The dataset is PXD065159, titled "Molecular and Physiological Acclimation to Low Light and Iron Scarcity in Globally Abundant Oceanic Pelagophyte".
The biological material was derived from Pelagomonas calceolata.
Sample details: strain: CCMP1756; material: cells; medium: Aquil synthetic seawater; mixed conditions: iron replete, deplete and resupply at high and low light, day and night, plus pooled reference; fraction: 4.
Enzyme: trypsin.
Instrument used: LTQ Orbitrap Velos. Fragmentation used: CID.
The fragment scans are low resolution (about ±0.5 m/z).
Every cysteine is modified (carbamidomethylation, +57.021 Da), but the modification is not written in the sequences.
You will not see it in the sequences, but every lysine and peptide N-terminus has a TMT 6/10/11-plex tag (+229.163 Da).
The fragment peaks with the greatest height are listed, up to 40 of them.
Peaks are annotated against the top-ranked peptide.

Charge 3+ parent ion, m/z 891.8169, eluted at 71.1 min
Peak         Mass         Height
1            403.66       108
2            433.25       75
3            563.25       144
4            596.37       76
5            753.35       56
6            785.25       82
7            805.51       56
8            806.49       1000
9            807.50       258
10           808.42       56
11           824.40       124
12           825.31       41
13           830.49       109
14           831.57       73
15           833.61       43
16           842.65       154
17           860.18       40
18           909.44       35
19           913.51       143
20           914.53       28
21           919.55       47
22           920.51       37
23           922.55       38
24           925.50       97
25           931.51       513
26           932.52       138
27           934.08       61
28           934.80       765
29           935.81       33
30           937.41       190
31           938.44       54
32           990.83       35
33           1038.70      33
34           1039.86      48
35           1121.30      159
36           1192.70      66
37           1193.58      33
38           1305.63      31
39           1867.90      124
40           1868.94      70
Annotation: y2+ +GK (433.25); y3+ +Y (596.37); y5+ +PL (806.49); y5++ (403.66); y6+ +I (919.55); y14++ (922.55); b3+ +GFE (563.25); b6+ +PGL (830.49); b7+ +T (931.51); b12++ (785.25); b13++ +D (842.65); b15+ +AI (1867.90); b15++ (934.80); b18++ +PLY (1121.30); b13-H2O++ (833.61); b15-H2O++ (925.50); b7-H2O+ or y14-H2O++ (913.51); y5+ 13C (807.50); b6+ 13C (831.57); b7+ 13C (932.52); b15+ 13C (1868.94)
Assignment: GFEPGLTPPEQWDAIPLYGK (prob. 90%)
Elemental formula: C121[13C]8H191N25[15N]2O34; Precursor mass error: +1.2 ppm; Matched intensity: 80%; Backbone bonds with an ion: 9 of 19; Organism: Pelagomonas calceolata; Observed mass: 2672.429 Da